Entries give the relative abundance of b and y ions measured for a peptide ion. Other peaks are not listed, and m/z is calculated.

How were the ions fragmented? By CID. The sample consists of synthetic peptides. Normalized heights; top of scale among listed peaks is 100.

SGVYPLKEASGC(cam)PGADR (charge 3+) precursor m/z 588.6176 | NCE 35
244.129;13 <b3>
258.132;19 <y5++>
290.146;2 <y2>
338.148;7 <y6++>
361.183;2 <y3>
366.658;3 <y7++>
407.193;18 <b4>
410.174;4 <y8++>
418.204;6 <y4>
445.693;2 <y9++>
473.256;11 <b9++>
504.245;3 <b5>
510.214;4 <y10++>
515.257;84 <y5>
545.282;10 <b11++>
574.262;3 <y11++>
617.329;6 <b6>
625.298;74 <b12++>
630.804;3 <y12++>
673.824;1 <b13++>
675.288;8 <y6>
679.330;100 <y13++>
702.335;3 <b14++>
732.309;11 <y7>
737.853;2 <b15++>
745.424;1 <b7>
760.862;80 <y14++>
795.367;2 <b16++>
810.396;6 <y15++>
819.341;7 <y8>
874.467;2 <b8>
945.504;3 <b9>
1032.536;4 <b10>
1089.557;3 <b11>
1249.588;5 <b12>

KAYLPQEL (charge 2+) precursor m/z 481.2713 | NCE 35
200.139;17 <b2>
261.145;22 <y2>
351.203;8 <b6++>
363.203;25 <b3>
389.203;7 <y3>
415.724;100 <b7++>
476.287;70 <b4>
486.256;73 <y4>
573.340;8 <b5>
599.340;33 <y5>
701.398;90 <b6>
762.403;6 <y6>
830.441;97 <b7>
833.440;3 <y7>

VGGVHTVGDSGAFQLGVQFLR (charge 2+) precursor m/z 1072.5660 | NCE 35
435.271;5 <y3>
450.246;13 <b5>
455.225;2 <b10++>
551.294;16 <b6>
563.330;14 <y4>
650.362;21 <b7>
656.818;1 <b14++>
662.398;5 <y5>
707.383;7 <b8>
719.420;36 <y6>
797.423;1 <y15++>
822.410;52 <b9>
832.504;22 <y7>
855.434;1 <b18++>
909.442;13 <b10>
916.476;49 <y17++>
928.968;3 <b19++>
960.562;19 <y8>
966.010;5 <y18++>
966.464;12 <b11>
985.510;11 <b20++>
994.521;16 <y19++>
1023.032;12 <y20++>
1037.501;14 <b12>
1107.631;26 <y9>
1178.668;8 <y10>
1184.569;16 <b13>
1235.690;21 <y11>
1312.628;16 <b14>
1322.722;91 <y12>
1425.712;20 <b15>
1437.749;15 <y13>
1482.734;3 <b16>
1494.770;100 <y14>
1581.802;14 <b17>
1593.838;32 <y15>
1694.886;30 <y16>
1709.861;7 <b18>
1831.945;2 <y17>
1856.929;3 <b19>
1970.013;4 <b20>

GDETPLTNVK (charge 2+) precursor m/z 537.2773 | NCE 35
246.181;5 <y2>
302.098;2 <b3>
336.208;5 <y6++>
360.224;7 <y3>
403.146;37 <b4>
451.253;2 <y8++>
461.272;8 <y4>
500.199;3 <b5>
508.767;13 <y9++>
574.356;5 <y5>
613.283;5 <b6>
671.409;100 <y6>
714.330;3 <b7>
828.373;3 <b8>
927.442;6 <b9>

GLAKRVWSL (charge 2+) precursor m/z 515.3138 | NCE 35
171.113;12 <b2>
185.626;2 <b4++>
219.134;11 <y2>
242.150;3 <b3>
313.211;1 <b6++>
370.245;5 <b4>
394.742;16 <y6++>
405.213;8 <y3>
406.250;38 <b7++>
430.261;100 <y7++>
449.767;72 <b8++>
486.803;9 <y8++>
526.346;12 <b5>
625.414;26 <b6>
660.383;40 <y5>
788.478;26 <y6>
811.494;22 <b7>
859.515;38 <y7>
898.526;8 <b8>

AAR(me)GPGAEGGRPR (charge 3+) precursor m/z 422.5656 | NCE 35
157.103;1 <b3++>
175.119;7 <y1>
214.640;2 <y3++>
234.140;1 <b5++>
262.651;8 <b6++>
272.172;100 <y2>
298.169;7 <b7++>
313.198;2 <b3>
336.183;7 <y6++>
362.690;2 <b8++>
370.220;18 <b4>
371.701;5 <y7++>
391.201;4 <b9++>
400.212;2 <y8++>
428.273;1 <y3>
448.738;6 <y9++>
467.272;2 <b5>
477.249;6 <y10++>
485.294;4 <y4>
497.762;12 <b11++>
524.294;25 <b6>
542.316;13 <y5>
546.289;7 <b12++>
595.331;22 <b7>
597.826;2 <y12++>
671.358;3 <y6>
724.374;23 <b8>

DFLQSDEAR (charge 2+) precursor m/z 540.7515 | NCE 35
175.119;5 <y1>
246.156;8 <y2>
263.103;61 <b2>
353.162;4 <y6++>
375.199;8 <y3>
376.187;57 <b3>
409.704;56 <y7++>
483.238;4 <y8++>
490.226;20 <y4>
504.245;29 <b4>
577.258;97 <y5>
591.277;13 <b5>
705.316;100 <y6>
706.304;22 <b6>
818.400;65 <y7>
835.347;6 <b7>
906.384;6 <b8>

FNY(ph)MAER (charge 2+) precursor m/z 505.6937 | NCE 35
175.119;12 <y1>
262.119;28 <b2>
304.162;13 <y2>
375.199;25 <y3>
432.160;11 <y6++>
636.189;7 <b4>
707.226;5 <b5>
749.269;100 <y5>
836.268;5 <b6>
863.312;24 <y6>

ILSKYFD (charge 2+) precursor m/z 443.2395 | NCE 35
134.045;1 <y1>
227.175;31 <b2>
376.721;1 <b6++>
386.697;1 <y6++>
572.271;3 <y4>
659.304;100 <y5>
752.434;5 <b6>
772.388;8 <y6>

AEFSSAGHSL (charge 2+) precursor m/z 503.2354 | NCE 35
201.087;45 <b2>
219.134;3 <y2>
348.155;19 <b3>
356.193;3 <y3>
394.172;11 <b8++>
403.196;47 <y8++>
413.214;30 <y4>
435.187;14 <b4>
437.688;7 <b9++>
467.717;4 <y9++>
484.251;25 <y5>
522.219;6 <b5>
571.283;32 <y6>
593.257;13 <b6>
650.278;2 <b7>
658.315;49 <y7>
787.337;12 <b8>
805.384;100 <y8>
874.369;3 <b9>

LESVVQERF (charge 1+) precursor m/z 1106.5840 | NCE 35
322.187;6 <y2>
451.230;2 <y3>
579.289;2 <y4>
656.361;1 <b6>
678.357;3 <y5>
777.425;3 <y6>
785.404;1 <b7>
864.457;100 <y7>
941.505;29 <b8>
993.500;1 <y8>

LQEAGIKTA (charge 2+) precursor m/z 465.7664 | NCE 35
191.103;13 <y2>
242.150;51 <b2>
319.198;41 <y3>
371.193;22 <b3>
409.224;12 <y8++>
421.243;51 <b8++>
432.282;7 <y4>
442.230;18 <b4>
489.303;21 <y5>
499.251;5 <b5>
560.340;28 <y6>
612.335;31 <b6>
689.383;100 <y7>
740.430;21 <b7>
817.441;3 <y8>
841.478;3 <b8>

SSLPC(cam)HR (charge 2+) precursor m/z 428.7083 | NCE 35
175.119;6 <y1>
285.134;41 <y4++>
288.155;2 <b3>
312.178;3 <y2>
341.676;37 <y5++>
385.208;5 <b4>
472.209;5 <y3>
569.261;100 <y4>
682.345;7 <y5>

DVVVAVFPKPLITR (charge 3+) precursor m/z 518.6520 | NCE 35
215.103;7 <b2>
314.171;4 <b3>
413.239;2 <b4>
484.277;1 <b5>
486.305;3 <y8++>
535.840;4 <y9++>
571.358;7 <y10++>
583.345;1 <b6>
620.892;19 <y11++>
670.427;100 <y12++>